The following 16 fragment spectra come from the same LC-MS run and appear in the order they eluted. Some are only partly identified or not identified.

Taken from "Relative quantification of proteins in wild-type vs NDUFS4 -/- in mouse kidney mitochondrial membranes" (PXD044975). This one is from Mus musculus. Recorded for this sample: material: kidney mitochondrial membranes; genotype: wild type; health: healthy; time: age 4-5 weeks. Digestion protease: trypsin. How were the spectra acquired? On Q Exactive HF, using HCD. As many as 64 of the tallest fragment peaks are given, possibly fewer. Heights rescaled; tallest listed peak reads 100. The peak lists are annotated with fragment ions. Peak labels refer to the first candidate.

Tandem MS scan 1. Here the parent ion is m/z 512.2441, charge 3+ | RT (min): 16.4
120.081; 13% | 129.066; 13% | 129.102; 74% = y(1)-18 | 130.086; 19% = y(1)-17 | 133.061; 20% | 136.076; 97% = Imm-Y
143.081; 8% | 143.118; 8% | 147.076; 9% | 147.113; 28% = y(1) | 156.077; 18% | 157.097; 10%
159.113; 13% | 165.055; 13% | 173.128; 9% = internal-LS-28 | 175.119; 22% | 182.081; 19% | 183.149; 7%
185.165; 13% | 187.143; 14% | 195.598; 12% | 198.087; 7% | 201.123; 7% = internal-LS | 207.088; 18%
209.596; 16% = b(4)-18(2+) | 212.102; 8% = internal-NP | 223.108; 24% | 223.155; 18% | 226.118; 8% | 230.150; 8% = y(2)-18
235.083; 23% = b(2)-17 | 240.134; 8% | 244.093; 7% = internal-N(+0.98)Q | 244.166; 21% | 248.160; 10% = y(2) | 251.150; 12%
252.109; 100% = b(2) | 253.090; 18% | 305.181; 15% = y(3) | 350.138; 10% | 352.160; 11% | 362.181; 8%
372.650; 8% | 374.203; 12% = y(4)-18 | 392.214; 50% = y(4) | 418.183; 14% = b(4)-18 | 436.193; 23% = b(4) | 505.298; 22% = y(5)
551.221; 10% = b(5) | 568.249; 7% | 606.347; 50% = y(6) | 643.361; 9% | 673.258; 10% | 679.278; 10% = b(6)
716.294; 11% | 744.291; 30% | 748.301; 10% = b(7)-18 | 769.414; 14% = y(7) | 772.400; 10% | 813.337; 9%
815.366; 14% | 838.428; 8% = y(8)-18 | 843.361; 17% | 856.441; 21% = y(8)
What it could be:
1. HNPSN(+0.98)QSYTLSGTK [98%]

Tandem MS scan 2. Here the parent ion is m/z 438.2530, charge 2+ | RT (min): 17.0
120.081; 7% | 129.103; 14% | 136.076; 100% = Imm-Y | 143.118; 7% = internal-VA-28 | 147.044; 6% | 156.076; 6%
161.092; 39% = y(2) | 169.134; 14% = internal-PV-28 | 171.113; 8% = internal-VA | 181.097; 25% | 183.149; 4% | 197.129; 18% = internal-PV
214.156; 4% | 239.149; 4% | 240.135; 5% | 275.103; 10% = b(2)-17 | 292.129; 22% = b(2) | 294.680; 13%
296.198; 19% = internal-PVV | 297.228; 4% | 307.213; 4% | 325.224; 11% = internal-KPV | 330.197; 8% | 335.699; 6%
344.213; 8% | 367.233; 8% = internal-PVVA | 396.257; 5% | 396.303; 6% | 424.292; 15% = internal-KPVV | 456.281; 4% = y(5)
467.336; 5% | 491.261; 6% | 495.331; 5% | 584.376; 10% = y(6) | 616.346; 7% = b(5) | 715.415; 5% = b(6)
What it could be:
1. YQKPVVAA [95%]

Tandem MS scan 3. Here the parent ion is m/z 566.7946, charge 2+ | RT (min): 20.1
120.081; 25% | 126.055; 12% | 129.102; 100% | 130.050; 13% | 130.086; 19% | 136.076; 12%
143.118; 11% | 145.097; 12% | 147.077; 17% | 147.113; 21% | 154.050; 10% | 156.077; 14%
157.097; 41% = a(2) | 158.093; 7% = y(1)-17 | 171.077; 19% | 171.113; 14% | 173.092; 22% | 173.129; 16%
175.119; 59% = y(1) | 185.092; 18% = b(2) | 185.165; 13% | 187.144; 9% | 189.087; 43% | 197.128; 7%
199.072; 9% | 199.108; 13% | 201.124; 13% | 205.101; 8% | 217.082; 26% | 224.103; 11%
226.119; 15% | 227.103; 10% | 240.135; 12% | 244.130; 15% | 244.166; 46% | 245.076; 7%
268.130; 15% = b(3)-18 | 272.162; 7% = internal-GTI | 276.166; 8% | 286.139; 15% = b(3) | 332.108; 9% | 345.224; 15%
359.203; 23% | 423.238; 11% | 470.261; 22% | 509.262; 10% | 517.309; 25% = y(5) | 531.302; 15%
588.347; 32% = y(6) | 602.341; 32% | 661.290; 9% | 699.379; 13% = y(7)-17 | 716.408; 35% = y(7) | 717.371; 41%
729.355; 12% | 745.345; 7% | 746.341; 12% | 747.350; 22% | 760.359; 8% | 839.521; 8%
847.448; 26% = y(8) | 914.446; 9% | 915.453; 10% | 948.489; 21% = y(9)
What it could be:
1. SPTMQAGTIAR [99%]

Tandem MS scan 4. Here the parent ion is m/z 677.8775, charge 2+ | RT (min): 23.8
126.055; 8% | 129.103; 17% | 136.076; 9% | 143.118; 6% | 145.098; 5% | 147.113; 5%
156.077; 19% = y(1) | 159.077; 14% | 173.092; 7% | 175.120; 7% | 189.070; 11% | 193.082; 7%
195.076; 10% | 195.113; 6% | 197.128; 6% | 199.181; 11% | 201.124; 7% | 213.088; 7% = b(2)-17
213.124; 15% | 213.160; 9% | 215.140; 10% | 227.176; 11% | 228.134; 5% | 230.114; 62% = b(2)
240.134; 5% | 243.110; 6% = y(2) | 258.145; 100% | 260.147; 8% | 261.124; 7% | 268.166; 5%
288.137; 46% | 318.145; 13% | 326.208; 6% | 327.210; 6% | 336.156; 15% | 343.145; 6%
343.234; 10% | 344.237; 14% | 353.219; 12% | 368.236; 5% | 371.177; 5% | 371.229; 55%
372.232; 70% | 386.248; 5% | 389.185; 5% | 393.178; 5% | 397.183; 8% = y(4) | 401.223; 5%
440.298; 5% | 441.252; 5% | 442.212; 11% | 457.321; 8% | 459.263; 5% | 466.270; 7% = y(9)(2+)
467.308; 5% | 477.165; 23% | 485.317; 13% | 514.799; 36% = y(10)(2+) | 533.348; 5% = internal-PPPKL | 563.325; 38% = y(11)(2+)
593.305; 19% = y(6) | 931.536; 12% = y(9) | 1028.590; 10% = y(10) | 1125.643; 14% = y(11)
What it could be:
1. TQPPPKLPVGPSH [99%]

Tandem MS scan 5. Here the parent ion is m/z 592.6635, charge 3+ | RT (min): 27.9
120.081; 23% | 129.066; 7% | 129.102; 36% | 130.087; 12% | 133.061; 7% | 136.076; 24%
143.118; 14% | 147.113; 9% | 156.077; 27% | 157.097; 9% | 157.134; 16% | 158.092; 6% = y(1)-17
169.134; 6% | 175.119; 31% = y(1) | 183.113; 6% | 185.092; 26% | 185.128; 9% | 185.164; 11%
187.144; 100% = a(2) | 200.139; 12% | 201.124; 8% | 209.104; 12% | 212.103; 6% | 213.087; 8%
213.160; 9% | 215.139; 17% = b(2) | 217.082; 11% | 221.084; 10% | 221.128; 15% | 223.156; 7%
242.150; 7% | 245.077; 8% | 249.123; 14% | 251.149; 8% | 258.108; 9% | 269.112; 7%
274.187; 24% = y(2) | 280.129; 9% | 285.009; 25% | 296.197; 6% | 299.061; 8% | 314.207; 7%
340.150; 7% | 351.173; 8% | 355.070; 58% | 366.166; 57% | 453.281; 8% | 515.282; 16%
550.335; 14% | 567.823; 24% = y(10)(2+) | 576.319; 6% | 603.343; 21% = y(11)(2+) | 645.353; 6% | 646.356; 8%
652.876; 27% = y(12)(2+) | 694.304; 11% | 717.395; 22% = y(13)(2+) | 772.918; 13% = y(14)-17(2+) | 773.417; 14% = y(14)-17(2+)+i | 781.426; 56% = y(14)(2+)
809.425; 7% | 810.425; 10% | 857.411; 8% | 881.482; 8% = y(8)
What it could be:
1. TIQEVAPRPVGPQEVR [99%]

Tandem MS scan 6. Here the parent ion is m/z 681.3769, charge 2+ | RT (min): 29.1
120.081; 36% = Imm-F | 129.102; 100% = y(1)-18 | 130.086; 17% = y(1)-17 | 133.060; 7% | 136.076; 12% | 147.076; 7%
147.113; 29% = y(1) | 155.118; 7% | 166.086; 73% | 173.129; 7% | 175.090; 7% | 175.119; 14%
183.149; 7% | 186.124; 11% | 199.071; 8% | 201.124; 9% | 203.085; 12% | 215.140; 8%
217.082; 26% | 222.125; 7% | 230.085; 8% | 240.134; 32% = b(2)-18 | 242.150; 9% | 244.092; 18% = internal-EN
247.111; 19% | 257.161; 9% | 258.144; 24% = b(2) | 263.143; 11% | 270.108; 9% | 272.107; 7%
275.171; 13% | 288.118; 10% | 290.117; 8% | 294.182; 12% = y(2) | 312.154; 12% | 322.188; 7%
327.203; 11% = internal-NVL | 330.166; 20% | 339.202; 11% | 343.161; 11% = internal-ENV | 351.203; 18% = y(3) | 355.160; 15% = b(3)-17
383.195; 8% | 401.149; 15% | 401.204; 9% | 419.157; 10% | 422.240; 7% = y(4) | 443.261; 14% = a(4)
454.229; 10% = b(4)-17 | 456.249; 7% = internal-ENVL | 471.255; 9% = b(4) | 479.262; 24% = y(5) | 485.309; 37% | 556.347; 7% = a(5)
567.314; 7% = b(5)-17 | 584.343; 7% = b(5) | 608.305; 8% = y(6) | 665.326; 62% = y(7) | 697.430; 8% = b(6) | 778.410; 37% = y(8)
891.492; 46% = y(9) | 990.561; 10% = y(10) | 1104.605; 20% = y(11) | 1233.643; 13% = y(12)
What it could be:
1. KENVLIGEGAGFK [99%]

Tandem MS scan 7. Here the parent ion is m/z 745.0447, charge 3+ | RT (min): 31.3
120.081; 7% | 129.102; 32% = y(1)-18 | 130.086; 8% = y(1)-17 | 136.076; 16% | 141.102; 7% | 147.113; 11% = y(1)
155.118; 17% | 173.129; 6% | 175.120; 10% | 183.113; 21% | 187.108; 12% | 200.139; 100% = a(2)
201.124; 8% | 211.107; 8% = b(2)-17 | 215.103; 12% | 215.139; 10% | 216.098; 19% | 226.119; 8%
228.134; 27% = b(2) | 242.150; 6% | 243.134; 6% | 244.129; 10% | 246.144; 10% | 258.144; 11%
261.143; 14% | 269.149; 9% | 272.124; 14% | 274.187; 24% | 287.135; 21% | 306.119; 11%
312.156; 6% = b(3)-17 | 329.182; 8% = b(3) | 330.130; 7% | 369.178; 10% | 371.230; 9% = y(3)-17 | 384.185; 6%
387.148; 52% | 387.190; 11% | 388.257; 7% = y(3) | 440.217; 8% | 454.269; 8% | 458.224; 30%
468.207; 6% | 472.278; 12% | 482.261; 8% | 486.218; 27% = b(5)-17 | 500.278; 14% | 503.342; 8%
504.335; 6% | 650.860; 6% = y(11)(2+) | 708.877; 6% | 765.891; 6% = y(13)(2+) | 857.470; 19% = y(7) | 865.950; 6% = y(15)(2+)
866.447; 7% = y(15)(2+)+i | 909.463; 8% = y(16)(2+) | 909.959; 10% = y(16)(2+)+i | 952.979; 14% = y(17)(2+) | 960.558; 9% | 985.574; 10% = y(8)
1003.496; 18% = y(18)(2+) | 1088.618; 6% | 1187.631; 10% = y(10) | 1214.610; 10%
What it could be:
1. NLTSSSLN(+0.98)DISDKPEKDQLK [95%]

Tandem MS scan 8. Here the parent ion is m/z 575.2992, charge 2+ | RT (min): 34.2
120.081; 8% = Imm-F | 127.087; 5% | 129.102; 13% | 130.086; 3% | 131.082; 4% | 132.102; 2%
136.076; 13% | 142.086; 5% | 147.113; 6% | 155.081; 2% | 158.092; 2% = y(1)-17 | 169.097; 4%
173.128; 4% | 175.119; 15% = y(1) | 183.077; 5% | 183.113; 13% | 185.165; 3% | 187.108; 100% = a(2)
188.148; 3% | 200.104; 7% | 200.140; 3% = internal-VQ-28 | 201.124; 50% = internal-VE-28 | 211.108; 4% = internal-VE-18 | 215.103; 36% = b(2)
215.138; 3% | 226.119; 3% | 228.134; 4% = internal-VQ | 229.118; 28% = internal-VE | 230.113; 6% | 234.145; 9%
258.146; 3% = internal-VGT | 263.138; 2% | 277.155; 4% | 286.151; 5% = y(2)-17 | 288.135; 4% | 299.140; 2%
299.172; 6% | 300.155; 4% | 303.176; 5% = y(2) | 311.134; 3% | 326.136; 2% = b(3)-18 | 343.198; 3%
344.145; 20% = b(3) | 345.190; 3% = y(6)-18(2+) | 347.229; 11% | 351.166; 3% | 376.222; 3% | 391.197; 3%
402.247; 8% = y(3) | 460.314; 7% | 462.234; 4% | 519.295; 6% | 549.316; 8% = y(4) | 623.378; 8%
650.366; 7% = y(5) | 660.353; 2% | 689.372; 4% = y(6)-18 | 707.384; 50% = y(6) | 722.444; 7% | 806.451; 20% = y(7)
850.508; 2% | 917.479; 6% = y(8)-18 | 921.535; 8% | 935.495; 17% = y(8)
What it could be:
1. DVEVGTFVQR [99%]

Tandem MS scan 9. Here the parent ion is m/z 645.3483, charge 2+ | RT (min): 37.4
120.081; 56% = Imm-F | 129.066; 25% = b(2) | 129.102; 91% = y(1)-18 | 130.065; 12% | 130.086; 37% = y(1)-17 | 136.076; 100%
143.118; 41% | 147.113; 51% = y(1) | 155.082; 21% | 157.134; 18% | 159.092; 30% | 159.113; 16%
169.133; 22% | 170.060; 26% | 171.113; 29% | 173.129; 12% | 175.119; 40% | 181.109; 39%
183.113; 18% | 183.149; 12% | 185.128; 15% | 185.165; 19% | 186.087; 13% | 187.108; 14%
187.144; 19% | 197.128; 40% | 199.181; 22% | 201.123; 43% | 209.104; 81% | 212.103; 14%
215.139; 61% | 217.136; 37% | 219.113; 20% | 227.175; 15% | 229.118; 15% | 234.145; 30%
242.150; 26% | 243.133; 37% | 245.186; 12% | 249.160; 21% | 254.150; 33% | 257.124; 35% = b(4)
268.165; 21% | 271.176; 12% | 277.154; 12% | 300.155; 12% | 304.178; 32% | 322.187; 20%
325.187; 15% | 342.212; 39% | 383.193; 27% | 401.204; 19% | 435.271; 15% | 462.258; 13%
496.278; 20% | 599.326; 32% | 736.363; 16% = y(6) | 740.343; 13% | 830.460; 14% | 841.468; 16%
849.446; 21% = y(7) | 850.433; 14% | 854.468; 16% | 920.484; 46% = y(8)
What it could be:
1. AGAGIALNDNFVK [99%]

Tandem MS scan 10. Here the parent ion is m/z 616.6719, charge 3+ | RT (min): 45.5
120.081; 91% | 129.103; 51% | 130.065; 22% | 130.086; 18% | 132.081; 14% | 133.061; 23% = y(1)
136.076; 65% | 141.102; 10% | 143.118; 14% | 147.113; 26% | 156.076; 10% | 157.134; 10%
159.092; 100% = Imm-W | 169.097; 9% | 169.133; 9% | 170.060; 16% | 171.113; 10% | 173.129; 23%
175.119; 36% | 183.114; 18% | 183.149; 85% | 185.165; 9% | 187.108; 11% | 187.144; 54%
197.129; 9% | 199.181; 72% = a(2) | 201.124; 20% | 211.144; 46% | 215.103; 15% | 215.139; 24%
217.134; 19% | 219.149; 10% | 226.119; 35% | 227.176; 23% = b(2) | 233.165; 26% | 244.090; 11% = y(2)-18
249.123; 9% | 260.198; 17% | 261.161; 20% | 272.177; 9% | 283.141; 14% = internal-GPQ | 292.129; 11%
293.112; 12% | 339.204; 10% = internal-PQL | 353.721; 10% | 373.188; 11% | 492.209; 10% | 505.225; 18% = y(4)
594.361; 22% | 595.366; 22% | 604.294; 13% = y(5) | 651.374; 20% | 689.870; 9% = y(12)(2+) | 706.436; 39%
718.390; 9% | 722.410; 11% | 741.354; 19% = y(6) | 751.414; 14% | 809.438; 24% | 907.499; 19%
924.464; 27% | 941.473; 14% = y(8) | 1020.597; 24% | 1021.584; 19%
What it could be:
1. ILWGPQLVTVHVKDEN [98%]

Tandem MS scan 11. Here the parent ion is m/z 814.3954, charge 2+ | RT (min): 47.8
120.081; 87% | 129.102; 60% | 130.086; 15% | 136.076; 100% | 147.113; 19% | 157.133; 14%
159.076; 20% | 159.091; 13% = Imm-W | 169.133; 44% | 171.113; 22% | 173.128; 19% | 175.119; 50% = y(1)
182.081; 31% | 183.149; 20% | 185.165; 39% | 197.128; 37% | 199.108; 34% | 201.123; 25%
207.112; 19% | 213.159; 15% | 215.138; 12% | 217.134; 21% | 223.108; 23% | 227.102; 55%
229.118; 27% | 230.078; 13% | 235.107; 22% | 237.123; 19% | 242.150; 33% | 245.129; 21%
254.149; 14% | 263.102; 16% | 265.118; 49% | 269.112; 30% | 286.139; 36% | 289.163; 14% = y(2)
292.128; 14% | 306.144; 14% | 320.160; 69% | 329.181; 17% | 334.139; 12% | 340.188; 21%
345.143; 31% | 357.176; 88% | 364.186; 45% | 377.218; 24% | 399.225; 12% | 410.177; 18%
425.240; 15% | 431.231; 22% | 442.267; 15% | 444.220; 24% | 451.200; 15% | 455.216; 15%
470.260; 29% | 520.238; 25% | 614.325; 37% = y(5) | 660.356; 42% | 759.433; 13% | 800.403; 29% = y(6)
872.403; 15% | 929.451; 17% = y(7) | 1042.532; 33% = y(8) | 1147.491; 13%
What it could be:
1. GDNDAILEWPVENR [75%]

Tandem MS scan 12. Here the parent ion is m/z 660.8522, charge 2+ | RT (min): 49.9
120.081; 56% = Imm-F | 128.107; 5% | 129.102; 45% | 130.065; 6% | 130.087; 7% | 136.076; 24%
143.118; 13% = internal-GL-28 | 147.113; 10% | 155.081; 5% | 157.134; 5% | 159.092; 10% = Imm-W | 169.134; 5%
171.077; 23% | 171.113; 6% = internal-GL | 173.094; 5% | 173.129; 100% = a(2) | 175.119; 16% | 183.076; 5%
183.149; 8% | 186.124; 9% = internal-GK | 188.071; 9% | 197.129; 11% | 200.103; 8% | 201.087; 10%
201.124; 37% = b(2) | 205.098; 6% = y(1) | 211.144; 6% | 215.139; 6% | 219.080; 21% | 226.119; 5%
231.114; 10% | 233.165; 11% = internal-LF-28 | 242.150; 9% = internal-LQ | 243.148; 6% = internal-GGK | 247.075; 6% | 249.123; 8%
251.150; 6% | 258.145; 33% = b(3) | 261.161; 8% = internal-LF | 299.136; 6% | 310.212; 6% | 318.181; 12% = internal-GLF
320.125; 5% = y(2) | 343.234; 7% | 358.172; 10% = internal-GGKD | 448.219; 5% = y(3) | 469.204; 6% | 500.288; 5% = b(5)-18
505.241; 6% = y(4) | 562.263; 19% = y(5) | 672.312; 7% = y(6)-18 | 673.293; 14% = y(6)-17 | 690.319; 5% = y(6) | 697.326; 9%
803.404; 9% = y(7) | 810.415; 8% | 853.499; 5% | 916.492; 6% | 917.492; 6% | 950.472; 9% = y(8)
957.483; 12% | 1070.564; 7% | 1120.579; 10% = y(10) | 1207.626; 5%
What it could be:
1. TVGLFLQGGKDW [99%]

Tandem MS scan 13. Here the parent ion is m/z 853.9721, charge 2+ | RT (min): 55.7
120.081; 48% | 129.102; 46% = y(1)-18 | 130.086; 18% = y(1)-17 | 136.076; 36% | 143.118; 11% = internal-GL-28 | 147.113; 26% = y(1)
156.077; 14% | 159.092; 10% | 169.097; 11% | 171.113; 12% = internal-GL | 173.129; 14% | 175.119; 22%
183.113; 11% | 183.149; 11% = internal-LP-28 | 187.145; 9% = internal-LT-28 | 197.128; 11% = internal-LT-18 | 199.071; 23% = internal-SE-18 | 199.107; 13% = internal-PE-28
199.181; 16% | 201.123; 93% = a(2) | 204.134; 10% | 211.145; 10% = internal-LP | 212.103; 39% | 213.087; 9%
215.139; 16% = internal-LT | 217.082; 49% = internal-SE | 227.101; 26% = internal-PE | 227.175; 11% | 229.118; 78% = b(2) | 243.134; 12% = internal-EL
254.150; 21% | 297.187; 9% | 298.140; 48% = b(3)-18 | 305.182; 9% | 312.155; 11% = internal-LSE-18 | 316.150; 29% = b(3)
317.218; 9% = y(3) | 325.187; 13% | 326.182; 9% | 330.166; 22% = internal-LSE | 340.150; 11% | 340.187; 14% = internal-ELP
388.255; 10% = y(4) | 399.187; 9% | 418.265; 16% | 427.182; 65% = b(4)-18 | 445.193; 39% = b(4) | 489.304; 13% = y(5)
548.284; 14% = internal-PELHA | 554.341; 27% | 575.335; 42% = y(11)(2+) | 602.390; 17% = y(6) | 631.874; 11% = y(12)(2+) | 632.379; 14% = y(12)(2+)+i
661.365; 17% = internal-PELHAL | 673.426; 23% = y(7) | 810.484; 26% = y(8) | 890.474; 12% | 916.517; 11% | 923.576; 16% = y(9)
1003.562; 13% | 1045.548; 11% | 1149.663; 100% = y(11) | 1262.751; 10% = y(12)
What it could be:
1. DLSELPELHALTAGLK [99%]

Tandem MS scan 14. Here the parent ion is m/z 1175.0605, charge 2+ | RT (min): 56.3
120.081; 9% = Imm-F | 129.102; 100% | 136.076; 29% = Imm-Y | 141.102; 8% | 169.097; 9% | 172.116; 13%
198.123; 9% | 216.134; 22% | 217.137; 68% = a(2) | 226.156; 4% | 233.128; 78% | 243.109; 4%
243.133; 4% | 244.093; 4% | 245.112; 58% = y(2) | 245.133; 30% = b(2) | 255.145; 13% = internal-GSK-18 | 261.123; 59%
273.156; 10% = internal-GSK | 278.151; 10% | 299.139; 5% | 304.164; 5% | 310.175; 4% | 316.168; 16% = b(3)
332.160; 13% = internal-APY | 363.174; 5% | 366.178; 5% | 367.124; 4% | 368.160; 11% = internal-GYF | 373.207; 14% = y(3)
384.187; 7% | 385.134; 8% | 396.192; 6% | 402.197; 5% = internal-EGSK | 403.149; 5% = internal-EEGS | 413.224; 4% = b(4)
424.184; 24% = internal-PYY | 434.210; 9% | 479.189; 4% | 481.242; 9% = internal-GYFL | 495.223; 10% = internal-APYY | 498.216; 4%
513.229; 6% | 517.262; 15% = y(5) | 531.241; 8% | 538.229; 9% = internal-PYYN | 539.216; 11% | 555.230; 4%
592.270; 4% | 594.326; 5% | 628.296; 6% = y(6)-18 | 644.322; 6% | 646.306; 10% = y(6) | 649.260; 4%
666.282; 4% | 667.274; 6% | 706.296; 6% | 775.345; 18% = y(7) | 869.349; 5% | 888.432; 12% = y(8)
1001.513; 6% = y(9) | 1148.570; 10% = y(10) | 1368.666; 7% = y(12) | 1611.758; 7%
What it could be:
1. MLAPYYNQGYFLIEEGSKPE [99%]

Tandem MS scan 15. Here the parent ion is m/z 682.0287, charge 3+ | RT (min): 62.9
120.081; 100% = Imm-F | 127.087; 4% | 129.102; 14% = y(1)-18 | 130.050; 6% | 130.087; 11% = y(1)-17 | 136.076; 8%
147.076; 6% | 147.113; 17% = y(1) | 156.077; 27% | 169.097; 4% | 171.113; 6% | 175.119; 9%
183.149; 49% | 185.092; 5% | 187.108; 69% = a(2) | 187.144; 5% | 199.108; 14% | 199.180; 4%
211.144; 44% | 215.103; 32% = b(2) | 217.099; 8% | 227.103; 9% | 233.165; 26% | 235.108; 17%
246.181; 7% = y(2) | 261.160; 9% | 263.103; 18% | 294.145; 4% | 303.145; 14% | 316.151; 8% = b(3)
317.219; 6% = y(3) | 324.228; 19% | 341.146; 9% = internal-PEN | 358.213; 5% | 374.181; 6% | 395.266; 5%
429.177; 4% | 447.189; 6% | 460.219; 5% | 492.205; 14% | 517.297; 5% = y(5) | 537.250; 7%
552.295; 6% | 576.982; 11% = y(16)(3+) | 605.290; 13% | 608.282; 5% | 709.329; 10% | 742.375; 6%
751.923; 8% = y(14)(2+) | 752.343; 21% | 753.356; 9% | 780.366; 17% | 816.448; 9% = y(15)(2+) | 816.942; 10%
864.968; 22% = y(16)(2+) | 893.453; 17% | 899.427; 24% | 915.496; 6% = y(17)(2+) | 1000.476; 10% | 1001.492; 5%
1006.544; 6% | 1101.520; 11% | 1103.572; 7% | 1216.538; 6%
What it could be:
1. DVTPENFLAVLRGDAEAVK [90%]

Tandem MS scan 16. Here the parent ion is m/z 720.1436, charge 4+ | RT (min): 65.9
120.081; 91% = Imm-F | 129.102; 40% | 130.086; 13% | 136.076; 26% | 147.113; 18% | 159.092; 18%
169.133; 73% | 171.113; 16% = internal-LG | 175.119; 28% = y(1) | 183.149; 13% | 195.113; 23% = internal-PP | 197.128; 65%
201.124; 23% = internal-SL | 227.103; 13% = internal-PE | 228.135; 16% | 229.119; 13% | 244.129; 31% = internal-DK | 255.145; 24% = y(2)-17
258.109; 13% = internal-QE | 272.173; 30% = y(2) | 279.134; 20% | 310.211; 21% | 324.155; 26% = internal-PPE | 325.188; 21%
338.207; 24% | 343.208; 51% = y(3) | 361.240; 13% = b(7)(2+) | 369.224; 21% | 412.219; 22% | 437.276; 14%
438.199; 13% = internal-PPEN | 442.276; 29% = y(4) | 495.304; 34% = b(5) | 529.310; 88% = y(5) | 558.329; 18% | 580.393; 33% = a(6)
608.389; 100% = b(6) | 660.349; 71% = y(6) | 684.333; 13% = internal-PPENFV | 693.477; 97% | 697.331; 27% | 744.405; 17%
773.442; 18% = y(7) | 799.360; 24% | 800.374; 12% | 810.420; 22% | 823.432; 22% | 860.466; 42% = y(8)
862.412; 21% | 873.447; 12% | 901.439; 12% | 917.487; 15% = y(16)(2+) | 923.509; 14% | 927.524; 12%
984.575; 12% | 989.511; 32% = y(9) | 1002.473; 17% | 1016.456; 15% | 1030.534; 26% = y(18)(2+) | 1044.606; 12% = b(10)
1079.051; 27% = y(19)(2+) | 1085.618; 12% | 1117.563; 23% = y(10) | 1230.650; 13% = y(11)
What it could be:
1. RPALGILPPENFVDKLQESLMSVAPR [99%]